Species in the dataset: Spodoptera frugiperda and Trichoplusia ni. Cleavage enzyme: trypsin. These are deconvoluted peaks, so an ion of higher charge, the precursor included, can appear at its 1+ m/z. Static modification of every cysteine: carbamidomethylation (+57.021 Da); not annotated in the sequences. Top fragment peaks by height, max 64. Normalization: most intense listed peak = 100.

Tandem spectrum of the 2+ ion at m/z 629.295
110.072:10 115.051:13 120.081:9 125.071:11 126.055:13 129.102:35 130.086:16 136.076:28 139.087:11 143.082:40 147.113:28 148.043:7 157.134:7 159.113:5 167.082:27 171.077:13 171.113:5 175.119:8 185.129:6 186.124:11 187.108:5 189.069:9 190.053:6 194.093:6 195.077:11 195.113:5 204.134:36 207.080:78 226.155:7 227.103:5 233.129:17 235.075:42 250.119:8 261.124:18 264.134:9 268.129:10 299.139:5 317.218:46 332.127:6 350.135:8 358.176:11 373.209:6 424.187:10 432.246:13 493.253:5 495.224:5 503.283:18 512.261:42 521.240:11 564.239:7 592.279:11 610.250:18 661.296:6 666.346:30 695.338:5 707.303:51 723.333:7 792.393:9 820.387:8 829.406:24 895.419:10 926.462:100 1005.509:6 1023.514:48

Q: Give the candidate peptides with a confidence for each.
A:
1. M[Oxidation]SPPYYADLGK (99%)

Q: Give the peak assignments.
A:
147.11  y1+
204.13  y2+
317.22  y3+
432.25  y4+
503.28  y5+
666.35  y6+
829.41  y7+
926.46  y8+
1023.51  y9+
512.26  y9++
235.08  b2+
332.13  b3+
129.10  y1-H2O+
130.09  y1-NH3+
186.12  y2-H2O+
187.11  y2-NH3+
1005.51  y9-H2O+
171.08  b2-CH4SO+
268.13  b3-CH4SO+
207.08  a2+
171.11  internal LG
195.11  internal PP
233.13  internal PY-CO
261.12  internal PY
350.14  internal YAD
358.18  internal PPY
424.19  internal PYY
495.22  internal PYYA
521.24  internal PPYY
592.28  internal PPYYA
610.25  internal PYYAD
707.30  internal PPYYAD
723.33  internal PYYADL
136.08  Imm-Y

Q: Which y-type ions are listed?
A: y1, y2, y3, y4, y5, y6, y7, y8 and y9.

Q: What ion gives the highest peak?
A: m/z 926.462 is assigned as y8+, that is, the last 8 residues (PYYADLGK), charge 1+.

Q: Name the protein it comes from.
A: SFRICE_000369 (SFRICE_000369, A0A2H1WGN4, Spodoptera frugiperda), residues 45 to 55 (not unique: other genes encoding it, 1).